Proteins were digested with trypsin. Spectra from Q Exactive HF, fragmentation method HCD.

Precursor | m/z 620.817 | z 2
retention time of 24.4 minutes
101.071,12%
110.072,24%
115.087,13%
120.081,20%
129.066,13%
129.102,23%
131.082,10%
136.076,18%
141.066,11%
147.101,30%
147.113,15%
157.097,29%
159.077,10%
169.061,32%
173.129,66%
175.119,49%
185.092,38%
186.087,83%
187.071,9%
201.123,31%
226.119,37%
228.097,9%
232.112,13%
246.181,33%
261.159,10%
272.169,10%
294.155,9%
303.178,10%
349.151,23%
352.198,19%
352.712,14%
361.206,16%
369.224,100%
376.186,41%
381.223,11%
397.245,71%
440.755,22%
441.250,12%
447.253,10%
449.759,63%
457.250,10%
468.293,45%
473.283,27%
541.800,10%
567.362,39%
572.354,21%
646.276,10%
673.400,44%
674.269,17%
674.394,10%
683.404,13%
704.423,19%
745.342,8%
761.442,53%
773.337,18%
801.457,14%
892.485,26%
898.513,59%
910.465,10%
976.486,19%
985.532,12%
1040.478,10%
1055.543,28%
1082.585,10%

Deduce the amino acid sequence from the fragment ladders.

In neutral form, the 2+ precursor at m/z 620.817 has a mass of 1239.619 Da.

Beginning at water plus a proton (19.018), read the y ions from the C-terminus:
y1 175.119: +156.101 = R
y2 272.169: +97.050 = P
y3 369.224: +97.055 = P
y4 468.293: +99.069 = V
y5 567.362: +99.069 = V
y6 704.423: +137.061 = H
y7 761.442: +57.019 = G
y8 892.485: +131.043 = M
y9 1055.543: +163.058 = Y
Mass difference, last y ion to MH+: 185.08 = possibly A + N, or G + Q

Reading from the N-terminal end, the b series starts at a proton (1.007):
b2 186.087: +185.080 = possibly A + N, or G + Q
b3 349.151: +163.064 = Y
b ion 674.269: +325.118 = an open gap
b ion 773.337: +99.068 = V

Combined: (185.080 Da)YMGHVVPPR. These steps give only the mass of each gap.

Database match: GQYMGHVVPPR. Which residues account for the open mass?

185.080: GQ, 185.080 by calculation
The peptide's calculated mass is 1239.618 Da.

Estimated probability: 99%
Fragment matches: y1+ (175.119); y2+ (272.169); y3+ (369.224); y4+ (468.293); y5+ (567.362); y6+ (704.423); y6++ (352.712); y7+ (761.442); y7++ (381.223); y8+ (892.485); y9+ (1055.543); b2+ (186.087); b3+ (349.151); b6+ (674.269); b7+ (773.337); y3-NH3+ (352.198); b2-NH3+ (169.061); a6+ (646.276); a7+ (745.342); internal-GHV (294.155); imm Q (101.071); imm H (110.072); imm Y (136.076)
Likely also present: ASPSPQTVAVAGR/2 at m/z 620.84, with b2+ (159.077); y3+ (303.178); y5+ (473.283); y6+ (572.354); y7+ (673.400); y8+ (801.457); y9+ (898.513)